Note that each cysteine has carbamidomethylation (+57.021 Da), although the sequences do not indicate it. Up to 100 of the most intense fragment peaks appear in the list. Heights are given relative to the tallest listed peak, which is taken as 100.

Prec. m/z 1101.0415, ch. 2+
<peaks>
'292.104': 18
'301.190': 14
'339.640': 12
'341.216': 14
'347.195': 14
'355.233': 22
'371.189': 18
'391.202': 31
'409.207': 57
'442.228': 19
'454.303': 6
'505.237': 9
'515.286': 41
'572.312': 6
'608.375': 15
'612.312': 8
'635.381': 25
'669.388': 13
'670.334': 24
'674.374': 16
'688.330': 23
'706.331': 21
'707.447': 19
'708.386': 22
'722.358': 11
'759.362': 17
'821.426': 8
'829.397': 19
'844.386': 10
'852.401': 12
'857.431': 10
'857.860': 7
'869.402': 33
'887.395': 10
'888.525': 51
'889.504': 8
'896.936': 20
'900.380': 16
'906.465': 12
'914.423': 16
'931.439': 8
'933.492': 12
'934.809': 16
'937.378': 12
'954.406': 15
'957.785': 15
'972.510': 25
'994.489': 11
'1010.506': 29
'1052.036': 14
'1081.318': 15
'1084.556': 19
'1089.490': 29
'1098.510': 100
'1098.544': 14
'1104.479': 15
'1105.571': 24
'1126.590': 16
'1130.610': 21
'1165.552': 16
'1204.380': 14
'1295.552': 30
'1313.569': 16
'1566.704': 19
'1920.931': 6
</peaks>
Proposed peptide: EQIFSTYSDNQPGVLIQVY (probable)
Modifications: none | Error: -0.2 ppm | Backbone bonds with an ion: 8 of 18 | Cleavage: one end was not made by the enzyme
Peak assignments: 341.216 = int IQV, 355.233 = int LIQ, 371.189 = b_3, 409.207 = y_3, 454.303 = int VLIQ, 608.375 = int PGVLIQ, 635.381 = y_5, 688.330 = b_6-H2O, 706.331 = b_6, 869.402 = b_7, 888.525 = y_8, 1130.610 = y_10, 1295.552 = b_11-H2O, 1313.569 = b_11, 1566.704 = b_14, 1920.931 = b_17

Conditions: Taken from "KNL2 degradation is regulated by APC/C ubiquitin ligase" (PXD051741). Sample source (organism): Arabidopsis thaliana. Experimental condition: extract: IgG bead affinity purification, in-gel tryptic digest. The proteins underwent trypsin digestion. Note that the instrument was maXis.